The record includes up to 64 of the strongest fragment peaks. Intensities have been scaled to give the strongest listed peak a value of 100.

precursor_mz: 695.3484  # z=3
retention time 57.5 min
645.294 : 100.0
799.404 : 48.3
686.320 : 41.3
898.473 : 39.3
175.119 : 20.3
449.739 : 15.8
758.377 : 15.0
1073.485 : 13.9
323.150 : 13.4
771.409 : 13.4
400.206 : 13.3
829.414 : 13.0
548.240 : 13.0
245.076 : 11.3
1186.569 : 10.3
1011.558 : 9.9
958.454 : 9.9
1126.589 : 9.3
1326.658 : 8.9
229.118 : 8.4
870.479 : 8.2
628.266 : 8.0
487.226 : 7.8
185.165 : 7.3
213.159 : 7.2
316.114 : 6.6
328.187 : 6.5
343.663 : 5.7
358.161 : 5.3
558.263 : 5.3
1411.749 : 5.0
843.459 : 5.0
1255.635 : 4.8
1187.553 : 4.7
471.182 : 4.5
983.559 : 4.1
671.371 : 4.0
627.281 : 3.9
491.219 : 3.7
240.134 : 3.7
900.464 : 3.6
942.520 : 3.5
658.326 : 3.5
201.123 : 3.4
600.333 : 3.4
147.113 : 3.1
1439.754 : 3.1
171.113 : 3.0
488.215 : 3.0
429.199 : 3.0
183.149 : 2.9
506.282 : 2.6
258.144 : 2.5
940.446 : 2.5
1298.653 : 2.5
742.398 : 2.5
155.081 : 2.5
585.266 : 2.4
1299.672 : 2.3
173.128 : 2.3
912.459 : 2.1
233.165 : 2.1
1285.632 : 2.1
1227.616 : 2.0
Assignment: RQSDAQIVIDEALPGSNDR
Match confidence: almost certain
Calculated monoisotopic mass: 2083.0294 Da; Explained intensity: 90%; Backbone bonds with an ion: 13 of 18; Measured neutral mass: 2083.023 Da; Residues whose order the peaks leave open: R1-D4, S16-D18
Marked peaks:
155.081  internal PG
175.119  y1
185.165  internal IV-CO
201.123  internal ID-CO
213.159  internal IV
229.118  internal ID
245.076  internal DE
316.114  internal DEA
323.150  y6++
328.187  internal VID
343.663  b6++
358.161  internal IDE
400.206  b7++
429.199  internal IDEA
449.739  b8++
471.182  internal PGSND
487.226  b4
491.219  y4
506.282  b9++
548.240  y5
558.263  b5
627.281  y6-H2O
628.266  y6-NH3
645.294  y6
658.326  a6
686.320  b6
758.377  y7
771.409  a7
799.404  b7
829.414  y8
870.479  a8
898.473  b8
940.446  y9-H2O
958.454  y9
983.559  a9
1011.558  b9
1073.485  y10
1126.589  b10
1186.569  y11
1255.635  b11
1285.632  y12
1326.658  b12
1411.749  a13
1439.754  b13

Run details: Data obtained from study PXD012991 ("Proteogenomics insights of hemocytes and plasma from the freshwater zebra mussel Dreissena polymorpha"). This sample is of Dreissena polymorpha origin. The digesting enzyme was trypsin. The mass spectrometer was Q Exactive.